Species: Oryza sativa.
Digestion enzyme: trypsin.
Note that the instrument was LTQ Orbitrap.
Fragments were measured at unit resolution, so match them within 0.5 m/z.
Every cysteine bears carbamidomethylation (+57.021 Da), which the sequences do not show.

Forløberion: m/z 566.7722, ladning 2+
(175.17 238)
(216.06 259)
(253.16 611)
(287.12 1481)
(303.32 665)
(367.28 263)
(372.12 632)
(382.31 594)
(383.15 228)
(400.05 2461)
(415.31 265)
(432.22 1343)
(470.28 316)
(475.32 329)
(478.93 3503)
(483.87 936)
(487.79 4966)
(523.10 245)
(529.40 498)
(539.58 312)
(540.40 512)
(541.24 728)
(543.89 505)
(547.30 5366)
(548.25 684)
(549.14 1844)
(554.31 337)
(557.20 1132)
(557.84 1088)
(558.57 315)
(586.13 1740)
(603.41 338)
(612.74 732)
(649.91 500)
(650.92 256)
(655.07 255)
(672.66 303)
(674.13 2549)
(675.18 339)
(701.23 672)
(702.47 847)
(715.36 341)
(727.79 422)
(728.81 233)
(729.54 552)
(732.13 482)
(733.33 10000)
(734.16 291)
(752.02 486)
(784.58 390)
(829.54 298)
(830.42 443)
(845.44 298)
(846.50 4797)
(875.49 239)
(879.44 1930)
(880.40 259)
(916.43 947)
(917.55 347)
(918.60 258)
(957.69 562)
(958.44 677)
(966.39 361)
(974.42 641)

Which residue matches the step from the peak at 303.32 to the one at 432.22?
Difference 128.90, in line with glutamate (E) (residue mass 129.04).

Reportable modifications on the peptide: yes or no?
Negative.

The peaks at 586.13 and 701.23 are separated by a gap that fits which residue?
Peak-to-peak difference 115.10; matches aspartate (D), residue mass 115.03.

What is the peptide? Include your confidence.
#1 SAQLWDEQR: 99%

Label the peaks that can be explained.
175.17 [y1], 287.12 [b3], 303.32 [y2], 382.31 [b4-18], 400.05 [b4], 432.22 [y3], 478.93 [y7-18^2+], 487.79 [y7^2+], 547.30 [y4], 548.25 [y4 iso1], 557.84 [prec-18^2+], 586.13 [b5], 701.23 [b6], 715.36 [y5-18], 733.33 [y5], 734.16 [y5 iso1], 830.42 [b7], 846.50 [y6], 958.44 [b8], 974.42 [y7]

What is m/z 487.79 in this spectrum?
Peak at m/z 487.79, assigned y7^2+: the last 7 residues (QLWDEQR), charge 2+.

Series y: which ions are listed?
y1, y2, y3, y4, y5, y6 and y7.